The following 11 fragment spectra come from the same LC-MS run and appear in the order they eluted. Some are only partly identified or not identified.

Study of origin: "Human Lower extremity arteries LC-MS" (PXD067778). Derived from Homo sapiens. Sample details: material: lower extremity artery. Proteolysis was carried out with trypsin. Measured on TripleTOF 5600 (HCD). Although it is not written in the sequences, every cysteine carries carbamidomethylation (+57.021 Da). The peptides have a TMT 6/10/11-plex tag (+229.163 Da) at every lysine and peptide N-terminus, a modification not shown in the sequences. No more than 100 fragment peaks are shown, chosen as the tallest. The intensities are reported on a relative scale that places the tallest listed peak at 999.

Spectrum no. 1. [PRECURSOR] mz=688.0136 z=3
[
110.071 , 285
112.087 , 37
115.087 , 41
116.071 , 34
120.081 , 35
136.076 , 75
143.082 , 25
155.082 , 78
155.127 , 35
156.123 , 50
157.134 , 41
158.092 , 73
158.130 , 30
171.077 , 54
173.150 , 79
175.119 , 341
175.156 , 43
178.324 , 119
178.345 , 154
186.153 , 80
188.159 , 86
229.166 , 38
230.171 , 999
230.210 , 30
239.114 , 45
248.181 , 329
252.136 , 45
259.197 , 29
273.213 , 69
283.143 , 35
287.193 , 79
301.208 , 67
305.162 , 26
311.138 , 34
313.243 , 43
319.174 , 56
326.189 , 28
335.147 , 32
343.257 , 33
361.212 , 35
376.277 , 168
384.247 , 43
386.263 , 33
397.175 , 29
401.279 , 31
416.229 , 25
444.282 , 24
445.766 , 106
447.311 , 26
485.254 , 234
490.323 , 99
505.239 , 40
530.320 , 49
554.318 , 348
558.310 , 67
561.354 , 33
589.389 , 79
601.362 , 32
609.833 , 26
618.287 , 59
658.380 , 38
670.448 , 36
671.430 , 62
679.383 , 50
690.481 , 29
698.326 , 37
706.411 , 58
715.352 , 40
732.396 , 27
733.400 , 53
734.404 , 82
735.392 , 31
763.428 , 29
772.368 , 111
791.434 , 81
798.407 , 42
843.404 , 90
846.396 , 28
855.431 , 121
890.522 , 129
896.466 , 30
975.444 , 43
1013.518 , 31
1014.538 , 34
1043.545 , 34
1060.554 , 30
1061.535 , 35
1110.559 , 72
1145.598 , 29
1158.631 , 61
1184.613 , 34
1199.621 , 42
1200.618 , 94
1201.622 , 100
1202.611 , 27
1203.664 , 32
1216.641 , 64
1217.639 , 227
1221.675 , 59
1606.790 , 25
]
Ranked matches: {"GPP[+15.9949]GPM[+15.9949]GPPGLAGPP[+15.9949]GESGR": 0.65, "GPP[+15.9949]GP[+15.9949]MGPPGLAGPP[+15.9949]GESGR": 0.10}
Fragment matches, assuming the first: 175.119 y1, 319.174 y3, 505.239 y5, 618.287 y6, 715.352 y7, 772.368 y8, 843.404 y9, 1013.518 y11, 1110.559 y12, 287.193 b1, 384.247 b2, 554.318 b4, 798.407 b6, 855.431 b7, 158.092 y1-NH3, 734.404 b6-CH4SO, 791.434 b7-CH4SO, 1201.622 b11-H2O, 259.197 a1, 252.136 int(GPP), 397.175 int(PP[+15.9949]GE), 112.087 Imm-R-NH3, 230.171 cleaved tag

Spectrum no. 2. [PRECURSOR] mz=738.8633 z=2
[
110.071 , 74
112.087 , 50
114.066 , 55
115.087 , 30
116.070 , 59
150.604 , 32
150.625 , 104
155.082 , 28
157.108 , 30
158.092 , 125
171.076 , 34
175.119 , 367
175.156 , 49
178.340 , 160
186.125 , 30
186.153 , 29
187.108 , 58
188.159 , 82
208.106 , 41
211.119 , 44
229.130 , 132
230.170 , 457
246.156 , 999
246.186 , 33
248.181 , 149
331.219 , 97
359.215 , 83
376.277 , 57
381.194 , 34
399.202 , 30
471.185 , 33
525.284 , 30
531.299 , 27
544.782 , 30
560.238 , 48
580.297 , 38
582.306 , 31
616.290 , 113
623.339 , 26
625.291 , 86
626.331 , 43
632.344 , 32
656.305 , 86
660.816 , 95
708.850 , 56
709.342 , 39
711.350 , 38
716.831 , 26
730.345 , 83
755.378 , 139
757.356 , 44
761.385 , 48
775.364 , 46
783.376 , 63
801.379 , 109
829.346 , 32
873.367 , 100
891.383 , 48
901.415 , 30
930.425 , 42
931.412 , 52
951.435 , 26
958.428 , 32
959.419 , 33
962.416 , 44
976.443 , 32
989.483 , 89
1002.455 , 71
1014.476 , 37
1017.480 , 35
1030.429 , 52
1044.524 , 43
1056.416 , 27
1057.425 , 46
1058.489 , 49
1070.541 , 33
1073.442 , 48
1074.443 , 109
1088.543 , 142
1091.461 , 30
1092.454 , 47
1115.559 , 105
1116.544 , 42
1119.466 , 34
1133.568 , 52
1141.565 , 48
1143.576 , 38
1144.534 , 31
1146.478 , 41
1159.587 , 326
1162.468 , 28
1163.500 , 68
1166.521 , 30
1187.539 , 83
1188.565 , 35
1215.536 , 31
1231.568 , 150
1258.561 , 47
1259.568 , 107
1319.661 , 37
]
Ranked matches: {"EATTEFSVDAR + a sodium ion in place of a proton (+21.982 Da) (site open)": 0.90}
Organism: Homo sapiens
Fragment matches: 175.119 y1, 246.156 y2, 359.215 b1, 531.299 b3, 632.344 b4, 783.376 b5, 930.425 b6, 1017.480 b7, 1116.544 b8, 1231.568 b9, 157.108 y1-H2O, 158.092 y1-NH3, 229.130 y2-NH3, 1030.429 y9-NH3, 331.219 a1, 755.378 a5, 989.483 a7, 1088.543 a8, 730.345 parent-NH3²⁺, 112.087 Imm-R-NH3, 230.170 cleaved tag

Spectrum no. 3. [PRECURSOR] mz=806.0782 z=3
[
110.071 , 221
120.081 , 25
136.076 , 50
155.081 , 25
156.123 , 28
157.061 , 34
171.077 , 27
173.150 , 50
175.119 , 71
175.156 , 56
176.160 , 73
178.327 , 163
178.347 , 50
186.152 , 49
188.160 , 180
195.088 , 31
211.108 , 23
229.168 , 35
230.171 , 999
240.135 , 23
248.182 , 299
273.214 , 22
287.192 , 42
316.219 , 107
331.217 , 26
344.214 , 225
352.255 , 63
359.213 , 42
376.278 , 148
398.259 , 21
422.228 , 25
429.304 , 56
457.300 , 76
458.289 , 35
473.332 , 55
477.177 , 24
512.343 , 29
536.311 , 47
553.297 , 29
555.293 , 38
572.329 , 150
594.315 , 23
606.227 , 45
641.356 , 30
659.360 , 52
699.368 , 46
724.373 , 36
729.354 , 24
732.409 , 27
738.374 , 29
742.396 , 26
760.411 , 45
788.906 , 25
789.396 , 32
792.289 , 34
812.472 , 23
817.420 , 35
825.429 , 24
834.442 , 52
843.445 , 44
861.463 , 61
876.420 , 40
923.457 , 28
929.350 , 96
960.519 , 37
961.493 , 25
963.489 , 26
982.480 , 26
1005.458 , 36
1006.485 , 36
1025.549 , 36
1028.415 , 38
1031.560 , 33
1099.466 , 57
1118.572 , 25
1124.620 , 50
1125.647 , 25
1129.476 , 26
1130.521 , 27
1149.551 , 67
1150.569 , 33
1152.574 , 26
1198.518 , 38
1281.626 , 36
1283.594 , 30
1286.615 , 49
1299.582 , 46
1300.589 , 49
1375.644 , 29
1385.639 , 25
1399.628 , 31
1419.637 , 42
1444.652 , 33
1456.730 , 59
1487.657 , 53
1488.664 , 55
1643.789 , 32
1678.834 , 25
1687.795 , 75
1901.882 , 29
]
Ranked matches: {"NLDSTTVAVHGEEIYCK plus a sodium ion in place of a proton (+21.982 Da), site not determined": 0.90}
Organism: Homo sapiens
Fragment matches: 376.278 y1, 536.311 y2, 699.368 y3, 812.472 y4, 1149.551 y7, 1286.615 y8, 1456.730 y10, 344.214 b1, 457.300 b2, 572.329 b3, 659.360 b4, 760.411 b5, 861.463 b6, 960.519 b7, 1031.560 b8, 738.374 b12²⁺, 555.293 b3-NH3, 641.356 b4-H2O, 742.396 b5-H2O, 843.445 b6-H2O, 316.219 a1, 429.304 a2, 732.409 a5, 110.071 Imm-H, 136.076 Imm-Y, 230.171 cleaved tag

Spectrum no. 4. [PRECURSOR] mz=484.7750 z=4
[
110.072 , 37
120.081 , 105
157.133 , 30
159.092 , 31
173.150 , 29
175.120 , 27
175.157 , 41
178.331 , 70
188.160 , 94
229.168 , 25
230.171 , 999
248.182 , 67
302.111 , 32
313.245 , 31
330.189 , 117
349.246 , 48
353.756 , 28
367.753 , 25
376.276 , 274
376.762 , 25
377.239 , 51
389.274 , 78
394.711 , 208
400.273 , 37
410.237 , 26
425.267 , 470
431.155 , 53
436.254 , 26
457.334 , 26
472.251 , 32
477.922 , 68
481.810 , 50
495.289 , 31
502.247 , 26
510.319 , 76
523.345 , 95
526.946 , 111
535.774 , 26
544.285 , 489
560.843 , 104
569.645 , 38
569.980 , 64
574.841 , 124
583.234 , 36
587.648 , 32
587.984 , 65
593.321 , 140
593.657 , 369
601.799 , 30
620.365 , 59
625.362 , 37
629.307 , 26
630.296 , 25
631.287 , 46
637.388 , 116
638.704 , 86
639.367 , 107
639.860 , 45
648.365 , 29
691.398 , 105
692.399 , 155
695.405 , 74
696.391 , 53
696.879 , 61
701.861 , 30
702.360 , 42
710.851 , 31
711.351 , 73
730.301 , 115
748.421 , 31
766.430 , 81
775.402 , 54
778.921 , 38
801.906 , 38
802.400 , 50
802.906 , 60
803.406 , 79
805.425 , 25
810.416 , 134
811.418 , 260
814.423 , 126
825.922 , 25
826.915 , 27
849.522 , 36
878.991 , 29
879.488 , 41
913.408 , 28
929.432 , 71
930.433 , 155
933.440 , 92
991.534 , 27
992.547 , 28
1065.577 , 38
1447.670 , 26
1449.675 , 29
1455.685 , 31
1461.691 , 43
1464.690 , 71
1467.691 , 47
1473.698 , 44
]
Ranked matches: {"FKDLGEENFK with a sodium ion in place of a proton (+21.982 Da) (unlocalised)": 0.90}
Organism: Homo sapiens
Fragment matches: 376.276 y1, 523.345 y2, 637.388 y3, 394.711 y4²⁺, 544.285 y7²⁺, 601.799 y8²⁺, 377.239 b1, 367.753 b2²⁺, 849.522 b3, 425.267 b3²⁺, 481.810 b4²⁺, 510.319 b5²⁺, 574.841 b6²⁺, 620.365 y3-NH3, 535.774 y7-NH3²⁺, 349.246 a1, 120.081 Imm-F, 230.171 cleaved tag

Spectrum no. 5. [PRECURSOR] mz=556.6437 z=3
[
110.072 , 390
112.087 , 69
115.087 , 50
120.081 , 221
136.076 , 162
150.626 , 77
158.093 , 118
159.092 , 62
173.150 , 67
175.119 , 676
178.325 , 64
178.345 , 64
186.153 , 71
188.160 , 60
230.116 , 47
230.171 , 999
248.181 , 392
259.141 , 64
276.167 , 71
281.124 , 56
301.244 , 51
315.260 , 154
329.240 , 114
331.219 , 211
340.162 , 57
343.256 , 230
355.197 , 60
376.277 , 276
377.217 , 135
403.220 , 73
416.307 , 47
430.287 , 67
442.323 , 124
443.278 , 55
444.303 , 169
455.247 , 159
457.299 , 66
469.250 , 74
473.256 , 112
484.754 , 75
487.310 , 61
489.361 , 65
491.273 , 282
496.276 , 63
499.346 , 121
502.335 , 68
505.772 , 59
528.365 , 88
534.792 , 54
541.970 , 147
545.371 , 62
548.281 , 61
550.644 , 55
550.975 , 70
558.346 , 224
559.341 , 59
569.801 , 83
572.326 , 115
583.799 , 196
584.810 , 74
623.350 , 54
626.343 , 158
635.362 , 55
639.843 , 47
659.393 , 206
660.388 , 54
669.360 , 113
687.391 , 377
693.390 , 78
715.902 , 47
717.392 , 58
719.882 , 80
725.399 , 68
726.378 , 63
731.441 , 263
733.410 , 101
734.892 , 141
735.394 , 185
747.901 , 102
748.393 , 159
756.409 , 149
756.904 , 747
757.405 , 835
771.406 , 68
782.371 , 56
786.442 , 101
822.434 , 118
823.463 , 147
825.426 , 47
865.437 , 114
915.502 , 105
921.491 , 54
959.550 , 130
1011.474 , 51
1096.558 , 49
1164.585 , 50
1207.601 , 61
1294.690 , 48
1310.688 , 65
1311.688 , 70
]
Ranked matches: {"TINEVETQILTR plus a sodium ion in place of a proton (+21.982 Da), site not determined": 0.90}
Organism: Homo sapiens
Fragment matches: 175.119 y1, 276.167 y2, 502.335 y4, 731.441 y6, 491.273 y8²⁺, 669.360 y11²⁺, 331.219 b1, 444.303 b2, 558.346 b3, 687.391 b4, 158.093 y1-NH3, 259.141 y2-NH3, 865.437 y7-NH3, 1207.601 y10-NH3, 416.307 a2, 659.393 a4, 550.644 parent-H2O³⁺, 550.975 parent-NH3³⁺, 112.087 Imm-R-NH3, 230.171 cleaved tag

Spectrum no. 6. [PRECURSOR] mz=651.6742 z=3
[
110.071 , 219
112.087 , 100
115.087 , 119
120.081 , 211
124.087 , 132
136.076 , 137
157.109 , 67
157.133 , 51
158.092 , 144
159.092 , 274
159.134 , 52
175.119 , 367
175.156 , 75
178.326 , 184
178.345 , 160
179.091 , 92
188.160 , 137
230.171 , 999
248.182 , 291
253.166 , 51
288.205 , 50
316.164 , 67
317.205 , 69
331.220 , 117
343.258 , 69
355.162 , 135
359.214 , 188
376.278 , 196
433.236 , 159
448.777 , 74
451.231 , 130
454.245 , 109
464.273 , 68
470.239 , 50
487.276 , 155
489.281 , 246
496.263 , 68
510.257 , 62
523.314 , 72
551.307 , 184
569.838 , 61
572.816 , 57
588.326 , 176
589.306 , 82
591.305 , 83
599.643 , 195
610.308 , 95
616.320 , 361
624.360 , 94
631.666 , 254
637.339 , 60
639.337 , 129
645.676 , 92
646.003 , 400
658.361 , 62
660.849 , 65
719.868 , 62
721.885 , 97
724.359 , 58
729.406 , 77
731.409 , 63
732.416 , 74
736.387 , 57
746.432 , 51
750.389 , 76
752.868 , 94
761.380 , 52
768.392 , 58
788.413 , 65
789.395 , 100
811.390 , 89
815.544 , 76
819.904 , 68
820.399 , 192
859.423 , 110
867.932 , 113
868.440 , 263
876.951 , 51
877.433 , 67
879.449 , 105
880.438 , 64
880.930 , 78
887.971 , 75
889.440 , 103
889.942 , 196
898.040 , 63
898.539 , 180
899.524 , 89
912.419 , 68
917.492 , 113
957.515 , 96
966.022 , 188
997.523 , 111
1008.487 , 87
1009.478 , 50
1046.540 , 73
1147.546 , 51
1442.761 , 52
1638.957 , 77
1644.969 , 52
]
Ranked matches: {"EQELREWIEGVTGR with a sodium ion in place of a proton (+21.982 Da); the site is not settled": 0.90}
Organism: Homo sapiens
Fragment matches: 175.119 y1, 489.281 y5, 731.409 y7, 917.492 y8, 1046.540 y9, 658.361 y11²⁺, 359.214 b1, 487.276 b2, 454.245 b5²⁺, 761.380 b10²⁺, 889.942 b13²⁺, 157.109 y1-H2O, 158.092 y1-NH3, 316.164 y3-NH3, 789.395 y13-NH3²⁺, 470.239 b2-NH3, 510.257 b6-NH3²⁺, 724.359 b9-NH3²⁺, 752.868 b10-NH3²⁺, 331.220 a1, 610.308 a3, 645.676 parent-H2O³⁺, 646.003 parent-NH3³⁺, 112.087 Imm-R-NH3, 159.092 Imm-W, 230.171 cleaved tag

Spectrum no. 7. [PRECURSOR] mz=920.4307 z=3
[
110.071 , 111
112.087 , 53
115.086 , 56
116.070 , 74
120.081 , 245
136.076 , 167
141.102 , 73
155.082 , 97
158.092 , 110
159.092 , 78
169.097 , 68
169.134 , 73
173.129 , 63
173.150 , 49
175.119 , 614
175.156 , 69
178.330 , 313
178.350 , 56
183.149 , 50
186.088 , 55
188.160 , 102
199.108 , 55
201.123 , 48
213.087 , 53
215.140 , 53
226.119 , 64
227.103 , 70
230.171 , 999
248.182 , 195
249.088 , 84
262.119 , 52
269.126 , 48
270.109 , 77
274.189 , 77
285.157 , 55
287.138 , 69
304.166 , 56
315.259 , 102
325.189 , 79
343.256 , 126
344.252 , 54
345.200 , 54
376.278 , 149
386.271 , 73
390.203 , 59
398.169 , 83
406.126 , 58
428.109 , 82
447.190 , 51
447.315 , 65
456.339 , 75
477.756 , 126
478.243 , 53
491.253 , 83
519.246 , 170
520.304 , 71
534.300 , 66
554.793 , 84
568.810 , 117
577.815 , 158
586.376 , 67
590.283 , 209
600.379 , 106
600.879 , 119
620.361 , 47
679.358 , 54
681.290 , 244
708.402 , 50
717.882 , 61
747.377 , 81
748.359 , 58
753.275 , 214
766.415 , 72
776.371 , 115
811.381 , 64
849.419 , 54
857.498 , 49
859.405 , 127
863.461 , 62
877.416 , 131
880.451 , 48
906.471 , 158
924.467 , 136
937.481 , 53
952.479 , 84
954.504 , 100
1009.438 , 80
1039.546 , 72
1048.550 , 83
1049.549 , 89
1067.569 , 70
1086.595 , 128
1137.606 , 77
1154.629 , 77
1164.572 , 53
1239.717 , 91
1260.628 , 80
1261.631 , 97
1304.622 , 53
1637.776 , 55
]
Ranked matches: {"CEAWTMPEPGPAYDLTFCEVR at M+1": 0.90}
Mods: only the fixed ones
Calculated monoisotopic mass: 2757.2440 Da
Backbone bonds with an ion: 9 of 20
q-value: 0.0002
Organism: Homo sapiens
Fragment matches: 175.119 y1, 274.189 y2, 811.381 y6, 924.467 y7, 390.203 b1, 519.246 b2, 590.283 b3, 776.371 b4, 877.416 b5, 158.092 y1-NH3, 859.405 b5-H2O, 491.253 a2, 849.419 a5, 226.119 int(GPA), 447.190 int(PAYD), 112.087 Imm-R-NH3, 120.081 Imm-F, 136.076 Imm-Y, 159.092 Imm-W, 230.171 cleaved tag

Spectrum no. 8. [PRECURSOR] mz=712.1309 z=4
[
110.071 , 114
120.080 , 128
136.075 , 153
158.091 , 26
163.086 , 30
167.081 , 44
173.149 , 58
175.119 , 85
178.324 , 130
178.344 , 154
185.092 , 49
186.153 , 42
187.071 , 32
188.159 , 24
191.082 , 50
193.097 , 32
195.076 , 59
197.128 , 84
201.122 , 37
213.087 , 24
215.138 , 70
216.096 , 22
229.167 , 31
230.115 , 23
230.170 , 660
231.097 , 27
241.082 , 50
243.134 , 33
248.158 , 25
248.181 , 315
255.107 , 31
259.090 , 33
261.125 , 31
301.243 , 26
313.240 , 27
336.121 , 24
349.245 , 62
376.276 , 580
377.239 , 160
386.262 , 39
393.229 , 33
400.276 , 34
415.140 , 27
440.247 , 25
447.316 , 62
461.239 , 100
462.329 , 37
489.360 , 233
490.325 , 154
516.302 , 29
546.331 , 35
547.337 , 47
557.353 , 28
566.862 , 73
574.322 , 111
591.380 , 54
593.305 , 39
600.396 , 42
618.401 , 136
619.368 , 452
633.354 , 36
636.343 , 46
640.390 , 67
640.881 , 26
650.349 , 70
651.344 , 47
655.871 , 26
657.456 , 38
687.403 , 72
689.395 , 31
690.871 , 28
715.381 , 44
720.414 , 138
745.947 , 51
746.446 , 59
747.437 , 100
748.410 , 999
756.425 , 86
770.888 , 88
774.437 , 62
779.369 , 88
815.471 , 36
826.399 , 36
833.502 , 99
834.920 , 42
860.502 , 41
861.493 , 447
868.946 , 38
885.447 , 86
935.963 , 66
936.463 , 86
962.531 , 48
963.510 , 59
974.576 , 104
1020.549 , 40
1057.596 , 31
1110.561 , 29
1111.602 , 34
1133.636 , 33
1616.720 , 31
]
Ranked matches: {"FLEELLTTQCDRFSQEEIK at M+1": 0.99}
Mods: only the fixed ones
Calculated monoisotopic mass: 2843.4781 Da
Backbone bonds with an ion: 16 of 18
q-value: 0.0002
Organism: Homo sapiens
Fragment matches: 376.276 y1, 489.360 y2, 618.401 y3, 747.437 y4, 962.531 y6, 633.354 y8²⁺, 690.871 y9²⁺, 770.888 y10²⁺, 834.920 y11²⁺, 885.447 y12²⁺, 935.963 y13²⁺, 377.239 b1, 490.325 b2, 619.368 b3, 748.410 b4, 861.493 b5, 974.576 b6, 600.396 y3-H2O, 826.399 y11-NH3²⁺, 1057.596 b7-H2O, 349.245 a1, 462.329 a2, 591.380 a3, 720.414 a4, 833.502 a5, 197.128 int(LT-H2O), 215.138 int(LT), 216.096 int(SQ), 230.115 int(TQ), 243.134 int(LE), 120.080 Imm-F, 230.170 cleaved tag, 936.463 y13²⁺ iso1

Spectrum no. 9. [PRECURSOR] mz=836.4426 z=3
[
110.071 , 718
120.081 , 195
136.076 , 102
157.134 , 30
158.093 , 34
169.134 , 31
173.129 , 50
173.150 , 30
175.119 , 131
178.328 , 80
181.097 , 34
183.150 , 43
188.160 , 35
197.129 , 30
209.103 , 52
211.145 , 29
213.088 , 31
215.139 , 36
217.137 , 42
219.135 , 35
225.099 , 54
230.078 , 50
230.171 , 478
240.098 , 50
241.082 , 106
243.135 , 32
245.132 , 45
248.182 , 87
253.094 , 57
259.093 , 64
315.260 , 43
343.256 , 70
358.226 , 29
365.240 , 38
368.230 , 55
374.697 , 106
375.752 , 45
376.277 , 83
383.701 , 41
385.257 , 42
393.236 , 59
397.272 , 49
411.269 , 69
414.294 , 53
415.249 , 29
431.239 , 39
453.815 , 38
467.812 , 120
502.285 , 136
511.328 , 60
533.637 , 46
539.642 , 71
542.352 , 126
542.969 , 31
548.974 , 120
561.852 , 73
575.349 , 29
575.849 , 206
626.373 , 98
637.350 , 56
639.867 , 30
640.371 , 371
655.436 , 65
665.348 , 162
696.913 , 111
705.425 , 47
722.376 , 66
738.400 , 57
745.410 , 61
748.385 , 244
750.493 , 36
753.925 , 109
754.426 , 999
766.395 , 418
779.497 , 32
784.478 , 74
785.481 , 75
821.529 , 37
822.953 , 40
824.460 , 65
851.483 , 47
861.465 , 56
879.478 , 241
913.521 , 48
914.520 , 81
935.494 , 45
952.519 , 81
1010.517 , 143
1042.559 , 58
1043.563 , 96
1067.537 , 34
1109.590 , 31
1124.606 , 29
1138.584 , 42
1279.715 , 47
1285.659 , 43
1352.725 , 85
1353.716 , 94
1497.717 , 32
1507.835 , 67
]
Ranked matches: {"GAGSYTIMVLFADQAT[-18.0106]PTSPIR": 0.30, "GAGSYTIMVLFADQATPT[-18.0106]SPIR": 0.30, "GAGSYTIMVLFADQATPTS[-18.0106]PIR": 0.30}
Organism: Homo sapiens
Fragment matches, assuming the first: 175.119 y1, 385.257 y3, 824.460 y8, 952.519 y9, 1067.537 y10, 1138.584 y11, 1285.659 y12, 358.226 b2, 415.249 b3, 502.285 b4, 665.348 b5, 766.395 b6, 879.478 b7, 1010.517 b8, 1109.590 b9, 158.093 y1-NH3, 368.230 y3-NH3, 935.494 y9-NH3, 748.385 b6-H2O, 861.465 b7-H2O, 637.350 a5, 738.400 a6, 851.483 a7, 120.081 Imm-F, 136.076 Imm-Y, 230.171 cleaved tag

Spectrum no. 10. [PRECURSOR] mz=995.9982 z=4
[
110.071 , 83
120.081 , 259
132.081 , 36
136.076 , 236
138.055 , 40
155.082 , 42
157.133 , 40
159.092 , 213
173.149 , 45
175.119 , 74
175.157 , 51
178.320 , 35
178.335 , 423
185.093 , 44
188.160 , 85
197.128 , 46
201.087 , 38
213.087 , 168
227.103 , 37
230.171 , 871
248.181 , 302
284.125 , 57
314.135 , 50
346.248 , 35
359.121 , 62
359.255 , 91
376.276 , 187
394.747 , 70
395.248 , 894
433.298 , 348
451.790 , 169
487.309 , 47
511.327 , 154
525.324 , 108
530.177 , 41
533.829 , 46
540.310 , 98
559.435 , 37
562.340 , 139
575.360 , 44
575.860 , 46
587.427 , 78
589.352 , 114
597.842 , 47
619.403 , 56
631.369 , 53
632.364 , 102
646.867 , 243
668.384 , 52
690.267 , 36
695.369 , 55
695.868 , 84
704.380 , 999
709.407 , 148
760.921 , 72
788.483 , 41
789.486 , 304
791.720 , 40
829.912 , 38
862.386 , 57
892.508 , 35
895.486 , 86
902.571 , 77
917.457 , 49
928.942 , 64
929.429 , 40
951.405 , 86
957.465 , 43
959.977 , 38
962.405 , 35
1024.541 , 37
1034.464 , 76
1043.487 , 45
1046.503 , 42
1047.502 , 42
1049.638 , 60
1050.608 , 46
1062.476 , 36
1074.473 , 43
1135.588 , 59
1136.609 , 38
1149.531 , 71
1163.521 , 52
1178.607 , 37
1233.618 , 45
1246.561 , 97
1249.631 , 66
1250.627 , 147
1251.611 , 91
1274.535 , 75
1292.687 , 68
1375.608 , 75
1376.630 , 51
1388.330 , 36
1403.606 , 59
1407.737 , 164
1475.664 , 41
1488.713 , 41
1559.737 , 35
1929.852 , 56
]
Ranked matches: {"KSDLFQDDLYPDTAGPEAALEAEEWFEGK and a sodium ion in place of a proton (+21.982 Da), position not fixed by the fragments": 0.90}
Organism: Homo sapiens
Fragment matches: 376.276 y1, 433.298 y2, 562.340 y3, 709.407 y4, 895.486 y5, 1046.503 y6, 1488.713 y10, 1559.737 y11, 928.942 y14²⁺, 957.465 y15²⁺, 1043.487 y17²⁺, 1149.531 y19²⁺, 587.427 b1, 789.486 b3, 395.248 b3²⁺, 902.571 b4, 451.790 b4²⁺, 1049.638 b5, 525.324 b5²⁺, 589.352 b6²⁺, 646.867 b7²⁺, 1407.737 b8, 704.380 b8²⁺, 760.921 b9²⁺, 359.255 y1-NH3, 695.369 b8-H2O²⁺, 695.868 b8-NH3²⁺, 559.435 a1, 155.082 int(GP), 185.093 int(PD-CO), 201.087 int(EA), 213.087 int(PD), 227.103 int(PE), 284.125 int(GPE), 314.135 int(PDT), 359.121 int(QDD), 120.081 Imm-F, 136.076 Imm-Y, 159.092 Imm-W, 230.171 cleaved tag, 1047.502 y6 iso1

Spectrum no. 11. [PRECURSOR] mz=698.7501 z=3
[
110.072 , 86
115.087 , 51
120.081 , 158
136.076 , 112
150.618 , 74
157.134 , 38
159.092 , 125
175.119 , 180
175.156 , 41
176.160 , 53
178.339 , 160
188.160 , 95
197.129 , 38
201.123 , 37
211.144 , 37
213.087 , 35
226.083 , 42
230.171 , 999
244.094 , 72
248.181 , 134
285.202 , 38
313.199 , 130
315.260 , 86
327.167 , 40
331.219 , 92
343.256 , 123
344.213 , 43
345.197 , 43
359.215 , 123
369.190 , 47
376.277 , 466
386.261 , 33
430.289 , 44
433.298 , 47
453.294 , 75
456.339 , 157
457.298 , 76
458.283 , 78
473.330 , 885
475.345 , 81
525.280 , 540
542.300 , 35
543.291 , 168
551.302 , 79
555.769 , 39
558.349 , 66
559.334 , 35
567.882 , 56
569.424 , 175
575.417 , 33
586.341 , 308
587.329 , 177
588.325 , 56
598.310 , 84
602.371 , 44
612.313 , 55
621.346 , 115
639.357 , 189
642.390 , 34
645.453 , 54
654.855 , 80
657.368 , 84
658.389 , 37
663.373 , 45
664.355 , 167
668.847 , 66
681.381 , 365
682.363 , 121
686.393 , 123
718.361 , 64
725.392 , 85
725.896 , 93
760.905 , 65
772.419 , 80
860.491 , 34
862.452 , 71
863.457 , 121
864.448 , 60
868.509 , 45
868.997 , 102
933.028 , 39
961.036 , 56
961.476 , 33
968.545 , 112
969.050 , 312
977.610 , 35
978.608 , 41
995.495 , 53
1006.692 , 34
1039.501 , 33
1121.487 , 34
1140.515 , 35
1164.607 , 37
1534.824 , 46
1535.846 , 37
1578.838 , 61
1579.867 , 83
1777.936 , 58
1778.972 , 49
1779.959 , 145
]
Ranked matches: no reliable match